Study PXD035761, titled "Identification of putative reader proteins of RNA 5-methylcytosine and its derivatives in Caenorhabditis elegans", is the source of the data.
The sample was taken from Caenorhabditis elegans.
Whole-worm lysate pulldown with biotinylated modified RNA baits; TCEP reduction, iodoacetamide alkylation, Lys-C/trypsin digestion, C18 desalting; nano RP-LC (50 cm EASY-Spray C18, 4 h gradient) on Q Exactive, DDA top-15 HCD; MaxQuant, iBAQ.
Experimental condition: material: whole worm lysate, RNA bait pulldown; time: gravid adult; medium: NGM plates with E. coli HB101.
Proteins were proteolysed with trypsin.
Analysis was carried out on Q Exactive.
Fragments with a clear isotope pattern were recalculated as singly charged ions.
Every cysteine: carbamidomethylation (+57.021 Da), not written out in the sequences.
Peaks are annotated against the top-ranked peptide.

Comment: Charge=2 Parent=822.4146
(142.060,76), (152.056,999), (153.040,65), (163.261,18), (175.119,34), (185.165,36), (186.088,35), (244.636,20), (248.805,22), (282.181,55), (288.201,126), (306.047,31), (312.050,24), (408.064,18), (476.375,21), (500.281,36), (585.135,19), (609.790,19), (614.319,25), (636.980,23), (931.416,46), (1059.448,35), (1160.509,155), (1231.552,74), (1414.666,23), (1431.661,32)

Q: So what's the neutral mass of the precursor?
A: Using (m/z − 1.00728) × 2, the mass is 1642.815 Da.

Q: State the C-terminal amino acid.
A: That is arginine (R).

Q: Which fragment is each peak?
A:
* 175.119 = y1
* 185.165 = a2
* 282.181 = b3-H2O
* 288.201 = y2
* 500.281 = y4
* 614.319 = y5
* 931.416 = y8
* 1160.509 = y10
* 1231.552 = y11
* 1431.661 = y13

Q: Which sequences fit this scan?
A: VLSLATQDSDNPDLR (prob. 99%)

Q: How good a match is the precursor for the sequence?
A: Compared with the calculated m/z (822.4154), the error amounts to -1.0 ppm.

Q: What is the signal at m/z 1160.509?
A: The m/z 1160.509 peak is y10, meaning the last 10 residues (TQDSDNPDLR), charge 1+.

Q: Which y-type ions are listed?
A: y1, y2, y4, y5, y8, y10, y11 and y13.

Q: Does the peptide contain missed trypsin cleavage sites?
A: Zero.